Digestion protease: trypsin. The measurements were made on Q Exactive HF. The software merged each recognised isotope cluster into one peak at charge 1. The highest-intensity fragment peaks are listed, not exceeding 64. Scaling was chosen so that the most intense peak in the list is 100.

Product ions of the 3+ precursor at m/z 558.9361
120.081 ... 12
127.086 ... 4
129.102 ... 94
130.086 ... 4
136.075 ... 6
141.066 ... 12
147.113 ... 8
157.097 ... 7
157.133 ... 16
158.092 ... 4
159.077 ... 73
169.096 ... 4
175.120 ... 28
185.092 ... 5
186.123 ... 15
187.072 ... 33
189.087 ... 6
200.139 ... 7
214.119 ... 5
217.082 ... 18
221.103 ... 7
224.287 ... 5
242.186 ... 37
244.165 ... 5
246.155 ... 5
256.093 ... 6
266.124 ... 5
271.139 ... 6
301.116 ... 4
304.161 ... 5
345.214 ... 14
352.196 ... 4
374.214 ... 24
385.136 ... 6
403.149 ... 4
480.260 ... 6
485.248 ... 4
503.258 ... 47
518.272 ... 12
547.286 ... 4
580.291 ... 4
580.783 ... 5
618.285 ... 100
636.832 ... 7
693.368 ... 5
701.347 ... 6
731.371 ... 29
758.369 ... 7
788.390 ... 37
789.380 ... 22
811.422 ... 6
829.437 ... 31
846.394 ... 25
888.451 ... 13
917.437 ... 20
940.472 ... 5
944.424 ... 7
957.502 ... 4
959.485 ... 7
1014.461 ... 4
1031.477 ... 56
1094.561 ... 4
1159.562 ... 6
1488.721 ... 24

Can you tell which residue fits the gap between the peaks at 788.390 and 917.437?
Gap: 129.047 | Match: glutamate (E) | Residue mass: 129.043

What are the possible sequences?
1. DASELKNEGLDEQAR	confident

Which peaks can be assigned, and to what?
158.092 is y1-NH3 | 159.077 is a2 | 175.120 is y1 | 187.072 is b2 | 189.087 is internal SE-CO | 217.082 is internal SE | 242.186 is internal LK | 246.155 is y2 | 256.093 is b3-H2O | 301.116 is internal NEG | 374.214 is y3 | 385.136 is b4-H2O | 403.149 is b4 | 485.248 is y4-H2O | 503.258 is y4 | 580.291 is y10++ | 618.285 is y5 | 636.832 is y11++ | 701.347 is y12++ | 731.371 is y6 | 758.369 is b7 | 788.390 is y7 | 917.437 is y8 | 944.424 is b9 | 1014.461 is y9-NH3 | 1031.477 is y9 | 1159.562 is y10 | 1488.721 is y13

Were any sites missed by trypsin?
1 in total, after K6.

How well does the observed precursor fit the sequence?
Theory gives m/z 558.9358; the error is then +0.5 ppm.

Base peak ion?
m/z 618.285 corresponds to y5, i.e. the last 5 residues (DEQAR), charge 1+.